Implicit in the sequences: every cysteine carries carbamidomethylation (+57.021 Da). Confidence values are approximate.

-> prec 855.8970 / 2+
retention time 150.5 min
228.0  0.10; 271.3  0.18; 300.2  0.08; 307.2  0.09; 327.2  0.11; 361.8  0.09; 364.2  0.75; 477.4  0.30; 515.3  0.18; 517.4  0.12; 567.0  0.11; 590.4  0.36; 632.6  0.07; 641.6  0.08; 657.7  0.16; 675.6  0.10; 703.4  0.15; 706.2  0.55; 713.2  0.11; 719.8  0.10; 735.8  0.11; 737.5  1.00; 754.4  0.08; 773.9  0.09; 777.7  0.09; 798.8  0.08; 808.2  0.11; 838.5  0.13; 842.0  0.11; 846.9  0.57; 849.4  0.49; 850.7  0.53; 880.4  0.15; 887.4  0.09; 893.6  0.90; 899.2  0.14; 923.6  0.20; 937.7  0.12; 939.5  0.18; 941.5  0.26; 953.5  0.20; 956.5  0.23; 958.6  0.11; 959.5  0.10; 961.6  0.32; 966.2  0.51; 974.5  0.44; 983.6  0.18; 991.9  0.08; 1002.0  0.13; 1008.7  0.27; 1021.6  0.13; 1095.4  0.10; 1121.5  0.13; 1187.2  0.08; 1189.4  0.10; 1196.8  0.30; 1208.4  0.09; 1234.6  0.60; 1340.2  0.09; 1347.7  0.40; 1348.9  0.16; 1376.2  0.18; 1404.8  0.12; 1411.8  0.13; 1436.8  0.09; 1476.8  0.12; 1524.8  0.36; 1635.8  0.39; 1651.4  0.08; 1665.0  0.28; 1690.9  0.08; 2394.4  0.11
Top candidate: DALSQGMDGVFLLGCK
Probability: 99%
Other contenders: -
Mods: only the fixed ones; Calculated mass: 1709.8117 Da; Precursor mass error: -18.8 ppm; Bonds covered: 11 of 15; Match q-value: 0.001; Protein match: Quinone interacting membrane bound oxidoreductase, subunit B (qmoB, A0A975BTP3); Organism: Desulfonema magnum; Measured neutral mass: 1709.779 Da; Residues whose order the peaks leave open: S4-Q5, G6-M7, G9-V10, C15-K16
Annotated peaks: 300.2 is b3; 307.2 is y2; 364.2 is y3; 477.4 is y4; 515.3 is b5; 590.4 is y5; 703.4 is b7; 737.5 is y6; 798.8 is y15(2+); 846.9 is precursor-H2O(2+); 893.6 is y8; 956.5 is b10-H2O; 974.5 is b10; 1008.7 is y9; 1121.5 is b11; 1196.8 is y11; 1234.6 is b12; 1347.7 is b13; 1348.9 is b13 M+1; 1404.8 is b14; 1411.8 is y13; 1524.8 is y14

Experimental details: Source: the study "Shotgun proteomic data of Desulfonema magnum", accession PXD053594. The material is from Desulfonema magnum str. Montpellier. Experimental condition: material: cells; medium: succinate; extract: whole-cell lysate, in-solution tryptic digest (shotgun). The proteins were cleaved with trypsin. Tandem mass spectra were obtained on Bruker Daltonics amaZon series. Fragments were measured at unit resolution, so match them within 0.5 m/z.